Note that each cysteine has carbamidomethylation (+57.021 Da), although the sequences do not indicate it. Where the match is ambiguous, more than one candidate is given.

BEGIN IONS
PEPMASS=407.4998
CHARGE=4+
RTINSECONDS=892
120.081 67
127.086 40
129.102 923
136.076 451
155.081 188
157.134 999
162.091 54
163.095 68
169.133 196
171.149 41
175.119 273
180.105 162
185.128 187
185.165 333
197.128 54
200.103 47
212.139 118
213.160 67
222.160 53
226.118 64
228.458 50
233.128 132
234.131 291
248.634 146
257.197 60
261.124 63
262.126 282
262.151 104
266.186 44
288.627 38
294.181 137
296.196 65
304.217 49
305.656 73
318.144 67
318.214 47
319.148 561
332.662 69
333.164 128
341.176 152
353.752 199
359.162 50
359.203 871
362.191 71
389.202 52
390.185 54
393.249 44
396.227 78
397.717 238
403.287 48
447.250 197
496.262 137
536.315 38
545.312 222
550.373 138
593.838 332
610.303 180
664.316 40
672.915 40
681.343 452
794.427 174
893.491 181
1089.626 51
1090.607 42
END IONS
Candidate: ALKKPPVVIANHPSR
Reliability: 0.99
Not ruled out: n/a
Modified residues: none | Formula: C74H127N23O18 | Precursor error: -1.7 ppm | Bond coverage: 12 of 14 | Observed mass: 1625.970 Da | Residues whose order the peaks leave open: A1-L2
Peak identities:
157.134	a2
169.133	internal PV-28
175.119	y1
180.105	y3(2+)
185.128	b2
185.165	internal VI-28
197.128	internal PV
213.160	internal VI
248.634	y4(2+)
257.197	internal KK
262.151	y2
294.181	internal PPV
296.196	b3-17
305.656	y5(2+)
318.214	b6(2+)
332.662	y6-17(2+)
341.176	y6(2+)
359.203	y3
389.202	y7-17(2+)
393.249	internal PPVV
396.227	y11(3+)
397.717	y7(2+)
447.250	y8(2+)
496.262	y4
545.312	y10(2+)
593.838	y11(2+)
610.303	y5
664.316	y6-17
681.343	y6
794.427	y7
893.491	y8
1089.626	y10

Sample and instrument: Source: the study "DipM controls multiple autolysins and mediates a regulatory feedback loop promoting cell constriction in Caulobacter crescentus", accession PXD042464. organism=Caulobacter vibrioides. Sample details: strain: NA1000 derivative; material: cells; extract: anti-FLAG co-immunoprecipitation after formaldehyde crosslinking. The protein sample was treated with trypsin for digestion. Spectra were acquired by HCD fragmentation; the instrument was Q Exactive Plus.